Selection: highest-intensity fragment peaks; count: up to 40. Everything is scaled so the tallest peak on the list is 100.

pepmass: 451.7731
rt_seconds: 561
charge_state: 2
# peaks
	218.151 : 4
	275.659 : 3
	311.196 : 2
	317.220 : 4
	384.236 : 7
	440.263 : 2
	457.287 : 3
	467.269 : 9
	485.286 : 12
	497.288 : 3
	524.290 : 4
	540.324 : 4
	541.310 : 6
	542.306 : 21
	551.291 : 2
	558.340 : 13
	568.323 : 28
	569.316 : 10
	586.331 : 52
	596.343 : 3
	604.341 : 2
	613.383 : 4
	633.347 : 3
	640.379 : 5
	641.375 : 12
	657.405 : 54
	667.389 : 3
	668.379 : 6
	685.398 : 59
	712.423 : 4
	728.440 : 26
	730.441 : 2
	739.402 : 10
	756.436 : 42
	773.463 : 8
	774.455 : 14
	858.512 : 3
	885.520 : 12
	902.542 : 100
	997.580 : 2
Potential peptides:
1) RINTTVAK [very high]
Chemical formula: C38H71N13O12
Bonds covered: 6 of 7
Organism: Flavobacterium johnsoniae
Neutral mass: 901.532 Da
Residues whose order the peaks leave open: R1-I2
Fragment matches: 218.15 = y2 | 317.22 = y3 | 633.35 = y6 | 384.24 = b3 | 485.29 = b4 | 586.33 = b5 | 685.40 = b6 | 756.44 = b7 | 728.44 = y7-H2O | 467.27 = b4-H2O | 568.32 = b5-H2O | 667.39 = b6-H2O | 668.38 = b6-NH3 | 739.40 = b7-NH3 | 457.29 = a4 | 558.34 = a5 | 657.41 = a6 | 902.54 = prec

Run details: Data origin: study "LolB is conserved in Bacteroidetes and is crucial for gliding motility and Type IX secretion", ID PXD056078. Derived from Flavobacterium johnsoniae. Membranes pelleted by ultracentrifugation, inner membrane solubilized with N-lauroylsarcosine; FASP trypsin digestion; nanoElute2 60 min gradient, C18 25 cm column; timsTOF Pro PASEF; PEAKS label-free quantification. The digestion used trypsin. Note that the instrument was timsTOF Pro.